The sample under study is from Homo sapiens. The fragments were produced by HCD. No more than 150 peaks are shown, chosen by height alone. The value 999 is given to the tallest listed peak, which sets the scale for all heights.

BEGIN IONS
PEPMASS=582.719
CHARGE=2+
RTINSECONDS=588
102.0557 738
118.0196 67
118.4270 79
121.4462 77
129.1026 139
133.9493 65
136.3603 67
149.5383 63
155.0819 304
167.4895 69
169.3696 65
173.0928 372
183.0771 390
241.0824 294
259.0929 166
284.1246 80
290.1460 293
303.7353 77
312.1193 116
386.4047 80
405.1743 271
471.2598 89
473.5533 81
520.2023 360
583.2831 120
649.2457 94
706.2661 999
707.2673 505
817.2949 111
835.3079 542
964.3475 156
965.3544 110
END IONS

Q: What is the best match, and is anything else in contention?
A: EAEEGEDDRD - high

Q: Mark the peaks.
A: 102.06 (a1); 173.09 (a2); 183.08 (b2-H2O); 241.08 (EE-H2O internal); 259.09 (EE internal); 290.15 (y2); 312.12 (b3-H2O); 405.17 (y3); 520.20 (y4); 649.25 (y5); 706.27 (y6); 707.27 (y6 isotope); 817.29 (y7-H2O); 835.31 (y7); 964.35 (y8); 965.35 (y8 isotope)

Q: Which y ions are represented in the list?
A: y2, y3, y4, y5, y6, y7 and y8.